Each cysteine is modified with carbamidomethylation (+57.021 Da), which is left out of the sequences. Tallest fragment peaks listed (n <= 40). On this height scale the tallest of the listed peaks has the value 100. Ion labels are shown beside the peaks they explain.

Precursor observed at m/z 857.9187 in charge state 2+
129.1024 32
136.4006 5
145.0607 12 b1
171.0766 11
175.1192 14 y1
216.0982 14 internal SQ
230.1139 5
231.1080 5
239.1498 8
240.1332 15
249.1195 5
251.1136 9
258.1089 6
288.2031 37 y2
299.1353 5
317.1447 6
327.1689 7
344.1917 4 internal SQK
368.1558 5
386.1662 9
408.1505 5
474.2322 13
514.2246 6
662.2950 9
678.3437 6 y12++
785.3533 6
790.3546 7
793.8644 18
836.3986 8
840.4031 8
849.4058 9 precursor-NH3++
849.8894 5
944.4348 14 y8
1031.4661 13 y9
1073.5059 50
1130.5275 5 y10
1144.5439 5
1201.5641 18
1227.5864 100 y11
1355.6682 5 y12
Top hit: (carb)-TSQKPVSPEEGEDIR
Est. probability: 65%
Lower-ranked matches: TSQK(carb)PVSPEEGEDIR, 20%; other, 15%
Positional isomers that this scan does not fully resolve.

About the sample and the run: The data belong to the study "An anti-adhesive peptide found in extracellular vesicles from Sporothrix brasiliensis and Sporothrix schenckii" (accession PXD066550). Sample organism: Sporothrix sp. The digestion used trypsin. Fragmentation: HCD; instrument: Orbitrap Exploris 480.